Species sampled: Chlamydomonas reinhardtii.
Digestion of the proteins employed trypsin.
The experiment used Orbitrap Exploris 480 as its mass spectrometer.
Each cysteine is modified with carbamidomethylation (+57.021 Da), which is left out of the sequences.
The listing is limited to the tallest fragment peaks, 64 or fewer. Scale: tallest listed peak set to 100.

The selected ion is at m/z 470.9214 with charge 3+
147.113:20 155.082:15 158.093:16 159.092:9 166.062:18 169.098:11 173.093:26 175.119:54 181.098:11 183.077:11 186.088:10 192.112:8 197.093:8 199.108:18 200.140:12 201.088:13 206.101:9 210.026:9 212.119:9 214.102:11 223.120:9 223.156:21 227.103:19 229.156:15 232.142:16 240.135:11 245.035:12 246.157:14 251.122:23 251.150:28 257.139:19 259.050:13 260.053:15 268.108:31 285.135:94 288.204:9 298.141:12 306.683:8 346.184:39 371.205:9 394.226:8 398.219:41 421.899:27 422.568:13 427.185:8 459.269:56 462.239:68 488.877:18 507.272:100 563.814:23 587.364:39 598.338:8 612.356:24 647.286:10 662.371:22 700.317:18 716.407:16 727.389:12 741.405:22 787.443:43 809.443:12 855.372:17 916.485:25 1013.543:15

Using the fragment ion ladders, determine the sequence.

The neutral mass calculated from the precursor m/z 470.9214 and charge 3+ is 1409.742 Da.

Stepping through the y ions from the C-terminus, beginning from water plus a proton (19.018):
y1 175.119: +156.101 = R
y2 232.142: +57.023 = G
y3 346.184: +114.042 = N
y4 459.269: +113.085 = L/I
y5 587.364: +128.095 = K
y6 716.407: +129.043 = E
y7 787.443: +71.036 = A
y8 916.485: +129.042 = E
y9 1013.543: +97.058 = P
Gap from the last y ion to MH+: 397.21 = a gap (residues unknown)

b series read N-terminus first; origin at a proton (1.007):
b2 285.135: +284.128 = a gap that fits F + H (order open)
b3 398.219: +113.084 = L/I

Result: [284.128 Da]LPEAEKLNGR, incomplete where a mass is shown. Any L could be I.

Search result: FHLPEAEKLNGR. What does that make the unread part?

284.128: FH, 284.127 by calculation
The peptide's calculated mass is 1409.742 Da.

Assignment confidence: 0.99
Fragment matches: y1 (175.119); y2 (232.142); y3 (346.184); y4 (459.269); y5 (587.364); y6 (716.407); y7 (787.443); y7²⁺ (394.226); y8 (916.485); y9 (1013.543); y9²⁺ (507.272); y10²⁺ (563.814); y11³⁺ (421.899); b2 (285.135); b3 (398.219); y1-NH3 (158.093); a2 (257.139); int EA-CO (173.093); int EA-H2O (183.077); int PE-CO (199.108); int EA (201.088); int HL-CO (223.156); int PE (227.103); int HL (251.150); int PEA (298.141); int PEAE (427.185)